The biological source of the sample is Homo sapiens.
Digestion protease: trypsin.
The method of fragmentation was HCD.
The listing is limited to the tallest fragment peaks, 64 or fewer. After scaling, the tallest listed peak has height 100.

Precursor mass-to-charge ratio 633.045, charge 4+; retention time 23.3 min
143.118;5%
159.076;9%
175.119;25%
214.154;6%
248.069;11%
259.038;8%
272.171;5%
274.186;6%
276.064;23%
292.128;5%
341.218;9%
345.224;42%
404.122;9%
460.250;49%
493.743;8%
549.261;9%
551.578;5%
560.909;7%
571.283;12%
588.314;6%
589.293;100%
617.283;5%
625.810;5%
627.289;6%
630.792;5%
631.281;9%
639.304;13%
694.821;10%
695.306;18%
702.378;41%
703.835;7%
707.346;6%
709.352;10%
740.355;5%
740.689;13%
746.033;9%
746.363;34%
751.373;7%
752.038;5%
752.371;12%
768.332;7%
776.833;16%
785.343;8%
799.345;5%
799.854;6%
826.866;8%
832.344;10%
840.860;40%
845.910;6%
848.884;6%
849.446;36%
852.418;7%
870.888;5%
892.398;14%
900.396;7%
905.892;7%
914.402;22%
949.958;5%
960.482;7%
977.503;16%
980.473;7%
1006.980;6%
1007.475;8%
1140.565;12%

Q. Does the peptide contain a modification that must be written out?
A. Yes, this peptide has carbamidomethylation on C2 and acetylation on K8.

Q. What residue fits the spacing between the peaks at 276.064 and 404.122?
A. They sit 128.058 apart, and that matches glutamine (Q) (residue mass 128.059).

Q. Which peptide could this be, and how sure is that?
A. DC[Carbamidomethyl]QLNAHK[Acetyl]DHQYQFLEDAVR
Certainty: 0.99
Runners-up: none

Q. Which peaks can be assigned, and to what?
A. immonium K(ac) at 143.118, y1 at 175.119, a2 at 248.069, y2 at 274.186, b2 at 276.064, internal-QY at 292.128, y3 at 345.224, b3 at 404.122, y4 at 460.250, b13+++ at 560.909, y5-H2O at 571.283, y5 at 589.293, y10-H2O++ at 625.810, b11++ at 695.306, y6 at 702.378, y17+++ at 709.352, y18+++ at 752.038, y18+++ isotope at 752.371, b12++ at 776.833, b13-NH3++ at 832.344, b13++ at 840.860, y13++ at 845.910, y7 at 849.446, b14++ at 914.402, y15++ at 949.958, y8-NH3 at 960.482, y8 at 977.503, y16++ at 1006.980, y16++ isotope at 1007.475, y9 at 1140.565

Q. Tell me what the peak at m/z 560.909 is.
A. m/z 560.909 is identified as b13+++, representing the first 13 residues (DCQLNAHKDHQYQ), charge 3+.

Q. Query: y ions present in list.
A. y1, y2, y3, y4, y5, y6, y7, y8, y9, y13, y15, y16, y17 and y18.

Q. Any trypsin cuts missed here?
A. No missed sites.